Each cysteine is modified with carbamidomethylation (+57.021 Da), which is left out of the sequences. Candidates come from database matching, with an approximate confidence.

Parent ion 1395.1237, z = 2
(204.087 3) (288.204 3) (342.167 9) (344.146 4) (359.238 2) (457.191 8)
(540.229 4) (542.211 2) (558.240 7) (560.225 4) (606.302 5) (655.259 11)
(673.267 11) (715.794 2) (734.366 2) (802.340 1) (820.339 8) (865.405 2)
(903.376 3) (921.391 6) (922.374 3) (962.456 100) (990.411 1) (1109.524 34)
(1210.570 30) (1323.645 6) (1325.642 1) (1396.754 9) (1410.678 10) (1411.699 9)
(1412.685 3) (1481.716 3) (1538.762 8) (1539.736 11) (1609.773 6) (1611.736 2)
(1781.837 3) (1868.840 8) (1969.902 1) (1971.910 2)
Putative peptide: [+42.0106]-ADLDTDFTSGDAGASLTFPMQCSALR
How sure: 99%
Modified residues: acetylation on the N-terminus
Theoretical neutral mass: 2788.2320 Da
Matched intensity: 85%
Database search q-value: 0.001
Taxon: Danio rerio
Neutral mass: 2788.233 Da
Fragment ions: {"y8": 962.456, "y9": 1109.524, "y10": 1210.570, "b6": 673.267, "b6-H2O": 655.259, "y12": 1410.678, "b3": 342.167, "b4": 457.191, "y18": 1868.840, "b7": 820.339, "y14": 1538.762, "b5": 558.240, "y15": 1609.773, "b8": 921.391, "y11": 1323.645, "y5": 606.302, "internal DLD": 344.146, "b5-H2O": 540.229, "y17": 1781.837, "b8-H2O": 903.376, "y2": 288.204, "y13": 1481.716, "y7": 865.405, "y6": 734.366, "y3": 359.238, "b9-H2O": 990.411, "y19": 1969.902, "b7-H2O": 802.340}

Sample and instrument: Species of origin: Danio rerio. Recorded for this sample: material: regenerating mandible tissue. Protease for the digest: trypsin. Measured on Q Exactive HF. Peaks come from MaxQuant's processed lists, in which most multiply charged fragments are given as 1+.